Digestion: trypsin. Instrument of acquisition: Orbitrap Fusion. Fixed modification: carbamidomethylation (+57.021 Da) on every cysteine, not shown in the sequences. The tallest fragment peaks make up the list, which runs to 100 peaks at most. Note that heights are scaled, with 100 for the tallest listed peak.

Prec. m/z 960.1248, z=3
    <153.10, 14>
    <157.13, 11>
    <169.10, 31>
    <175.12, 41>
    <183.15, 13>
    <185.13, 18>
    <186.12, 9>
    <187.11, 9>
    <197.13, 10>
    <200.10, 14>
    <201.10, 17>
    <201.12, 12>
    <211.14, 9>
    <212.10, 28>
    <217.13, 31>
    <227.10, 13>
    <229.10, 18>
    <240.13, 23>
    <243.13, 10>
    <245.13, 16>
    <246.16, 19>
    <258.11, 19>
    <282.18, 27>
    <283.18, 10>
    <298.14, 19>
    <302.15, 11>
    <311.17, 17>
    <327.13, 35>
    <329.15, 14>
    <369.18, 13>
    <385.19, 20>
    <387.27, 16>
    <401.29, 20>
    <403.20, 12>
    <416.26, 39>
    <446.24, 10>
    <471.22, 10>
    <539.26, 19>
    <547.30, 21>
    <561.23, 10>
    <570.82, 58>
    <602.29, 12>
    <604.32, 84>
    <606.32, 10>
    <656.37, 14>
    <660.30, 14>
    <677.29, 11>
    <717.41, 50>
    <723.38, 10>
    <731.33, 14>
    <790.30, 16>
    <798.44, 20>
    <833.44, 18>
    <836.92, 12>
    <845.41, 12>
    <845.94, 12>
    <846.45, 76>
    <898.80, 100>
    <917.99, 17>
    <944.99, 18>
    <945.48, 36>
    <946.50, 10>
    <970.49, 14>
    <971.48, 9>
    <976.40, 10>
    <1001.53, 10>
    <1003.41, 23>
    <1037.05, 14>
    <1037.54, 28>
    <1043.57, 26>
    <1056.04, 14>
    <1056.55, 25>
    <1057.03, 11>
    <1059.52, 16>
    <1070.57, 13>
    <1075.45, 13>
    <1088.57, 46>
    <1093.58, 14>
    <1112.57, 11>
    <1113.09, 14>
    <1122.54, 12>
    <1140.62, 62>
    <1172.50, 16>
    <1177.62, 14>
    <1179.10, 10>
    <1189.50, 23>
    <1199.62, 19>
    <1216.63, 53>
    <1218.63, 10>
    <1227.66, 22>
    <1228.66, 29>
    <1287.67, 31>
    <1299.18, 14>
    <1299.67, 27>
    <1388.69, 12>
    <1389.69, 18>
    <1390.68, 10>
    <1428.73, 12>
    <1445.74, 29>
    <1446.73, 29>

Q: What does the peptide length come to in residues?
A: Peptide length = 27 residues.

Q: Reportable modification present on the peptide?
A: No, nothing to report.

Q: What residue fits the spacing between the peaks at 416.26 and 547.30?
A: Gap of 131.04 observed, consistent with residue mass 131.04 for methionine (M).

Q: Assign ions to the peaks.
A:
ion	m/z
y1 +R	175.12
y2 +A	246.16
y4 +GL	416.26
y5 +M	547.30
y6 +G	604.32
y7 +L	717.41
y8 +E	846.45
y10 +EI	1088.57
y11 +Q	1216.63
y12 +A	1287.67
y14 +GT	1445.74
y14^2+	723.38
b2 +VS	187.11
b6	660.30
b9 +SND	976.40
b11 +VN	1189.50
y10-H2O	1070.57
y11-NH3	1199.62
y14-NH3	1428.73
y16-NH3^2+	836.92
b2-H2O	169.10
b11-NH3	1172.50
PFG internal	302.15
VNP internal	311.17
PND internal	327.13
NDV internal	329.15
PFGT internal	403.20
PNDFS internal	561.23
PFGTAQ internal	602.29

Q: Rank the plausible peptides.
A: VSPNDFSNDVNPFGTAQEIELGMGLAR
How sure: 99%
Probably mixed in: IAPPFELFEPARLEQAVGDAAPGDVLR, 3+, precursor 960.17. Ions: b2 185.13, b3 282.18, y3 387.27, y6 656.37, y8 798.44, y10 970.49